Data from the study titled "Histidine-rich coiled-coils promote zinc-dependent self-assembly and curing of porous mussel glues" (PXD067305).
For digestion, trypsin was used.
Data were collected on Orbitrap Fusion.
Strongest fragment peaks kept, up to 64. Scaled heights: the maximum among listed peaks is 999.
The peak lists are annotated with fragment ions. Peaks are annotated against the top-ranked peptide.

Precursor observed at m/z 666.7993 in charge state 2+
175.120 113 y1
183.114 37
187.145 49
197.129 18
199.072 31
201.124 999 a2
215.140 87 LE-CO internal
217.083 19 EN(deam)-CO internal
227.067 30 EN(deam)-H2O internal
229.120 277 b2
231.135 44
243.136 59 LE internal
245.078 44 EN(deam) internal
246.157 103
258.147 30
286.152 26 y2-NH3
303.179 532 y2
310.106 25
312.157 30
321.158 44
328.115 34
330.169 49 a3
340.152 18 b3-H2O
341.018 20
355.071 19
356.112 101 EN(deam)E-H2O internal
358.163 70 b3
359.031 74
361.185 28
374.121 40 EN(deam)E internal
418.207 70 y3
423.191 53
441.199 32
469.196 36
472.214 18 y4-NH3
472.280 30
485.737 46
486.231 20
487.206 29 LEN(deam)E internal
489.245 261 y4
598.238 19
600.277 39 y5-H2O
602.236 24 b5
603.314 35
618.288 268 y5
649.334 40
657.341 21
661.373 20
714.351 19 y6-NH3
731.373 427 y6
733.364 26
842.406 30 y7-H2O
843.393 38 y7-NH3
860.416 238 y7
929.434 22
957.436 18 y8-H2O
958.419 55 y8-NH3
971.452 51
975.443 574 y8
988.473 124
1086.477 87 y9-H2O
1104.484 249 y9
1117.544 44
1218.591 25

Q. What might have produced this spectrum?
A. DLEN(deam)ELEADQR
Assignment confidence: 99%